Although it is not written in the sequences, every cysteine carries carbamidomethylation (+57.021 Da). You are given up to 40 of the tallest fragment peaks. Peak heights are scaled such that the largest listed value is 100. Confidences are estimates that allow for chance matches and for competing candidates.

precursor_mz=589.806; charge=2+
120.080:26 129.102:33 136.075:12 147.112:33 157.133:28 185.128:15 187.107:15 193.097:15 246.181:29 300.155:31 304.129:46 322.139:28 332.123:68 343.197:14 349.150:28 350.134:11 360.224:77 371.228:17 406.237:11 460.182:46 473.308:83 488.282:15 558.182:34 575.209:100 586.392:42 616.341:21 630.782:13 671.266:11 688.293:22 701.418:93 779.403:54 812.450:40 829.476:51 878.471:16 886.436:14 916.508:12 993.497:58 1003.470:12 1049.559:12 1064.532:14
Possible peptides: no peptide assigned

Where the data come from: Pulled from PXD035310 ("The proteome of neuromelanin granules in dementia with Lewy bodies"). Source organism: Homo sapiens. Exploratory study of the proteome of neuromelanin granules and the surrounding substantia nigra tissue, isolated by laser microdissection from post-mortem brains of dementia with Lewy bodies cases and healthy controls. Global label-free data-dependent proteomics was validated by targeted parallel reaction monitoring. Proteins were digested with trypsin. Instrument: Orbitrap Fusion Lumos; fragmentation: HCD.